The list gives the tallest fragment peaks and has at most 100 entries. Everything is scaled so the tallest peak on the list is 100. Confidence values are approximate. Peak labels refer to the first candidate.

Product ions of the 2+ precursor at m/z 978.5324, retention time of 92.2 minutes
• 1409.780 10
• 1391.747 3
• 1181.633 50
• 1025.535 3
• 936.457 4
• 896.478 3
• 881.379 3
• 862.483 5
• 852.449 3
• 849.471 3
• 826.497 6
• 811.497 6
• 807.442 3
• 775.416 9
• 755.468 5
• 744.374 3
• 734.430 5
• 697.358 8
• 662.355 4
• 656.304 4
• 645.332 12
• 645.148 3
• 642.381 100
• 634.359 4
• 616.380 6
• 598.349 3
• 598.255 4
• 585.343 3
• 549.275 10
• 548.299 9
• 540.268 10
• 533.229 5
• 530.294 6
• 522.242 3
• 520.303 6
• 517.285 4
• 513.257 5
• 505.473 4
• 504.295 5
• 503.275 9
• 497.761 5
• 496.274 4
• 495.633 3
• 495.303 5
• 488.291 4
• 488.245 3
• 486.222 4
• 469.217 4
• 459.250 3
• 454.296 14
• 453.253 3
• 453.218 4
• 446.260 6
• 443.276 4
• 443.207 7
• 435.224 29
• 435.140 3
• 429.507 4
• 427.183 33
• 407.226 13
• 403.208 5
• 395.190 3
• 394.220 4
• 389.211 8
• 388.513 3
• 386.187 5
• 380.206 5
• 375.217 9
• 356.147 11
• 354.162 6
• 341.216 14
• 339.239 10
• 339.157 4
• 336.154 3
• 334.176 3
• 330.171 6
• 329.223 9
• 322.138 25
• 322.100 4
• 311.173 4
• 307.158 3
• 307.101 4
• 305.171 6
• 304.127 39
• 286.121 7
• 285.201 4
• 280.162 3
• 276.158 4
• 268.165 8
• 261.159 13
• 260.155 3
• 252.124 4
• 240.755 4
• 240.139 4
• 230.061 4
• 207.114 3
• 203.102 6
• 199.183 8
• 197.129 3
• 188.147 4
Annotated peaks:
m/z 276.16: y2
m/z 375.22: y3
m/z 446.26: y4
m/z 642.38: y6
m/z 755.47: y7
m/z 826.50: y8
m/z 1181.63: y11
m/z 322.14: b3
m/z 435.22: b4
m/z 548.30: b5
m/z 662.36: b6
m/z 1391.75: y13-NH3
m/z 304.13: b3-H2O
m/z 530.29: b5-H2O
m/z 645.33: b6-NH3
m/z 407.23: a4
m/z 634.36: a6
m/z 268.17: PVA internal
m/z 341.22: LLN internal
m/z 356.15: PEE internal
m/z 427.18: PEEA internal
m/z 496.27: PVAVE internal
m/z 540.27: PEEAI internal
Likeliest peptide: SSFLLNLPEEAIPVAVEK
Probability: 99%
PTMs: none
Precursor error: -5.8 ppm
Explained intensity: 52%
Bonds covered: 11 of 17
Observed mass: 1955.050 Da
Order taken from the database: S1-F3, P8-E10, P13-V14, E17-K18

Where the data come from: Organism(s): Rattus norvegicus. Liver tissue homogenized and lyophilized; bile after 6 h perfusion; FASP digestion and desalting; nanoHPLC (UltiMate 3000) coupled to ESI-QTOF Impact II; ProteinScape label-free quantification, emPAI for bile. Conditions of this sample: strain: Sprague-Dawley; material: liver tissue. The peptides result from digestion with trypsin. Source instrument: impact II.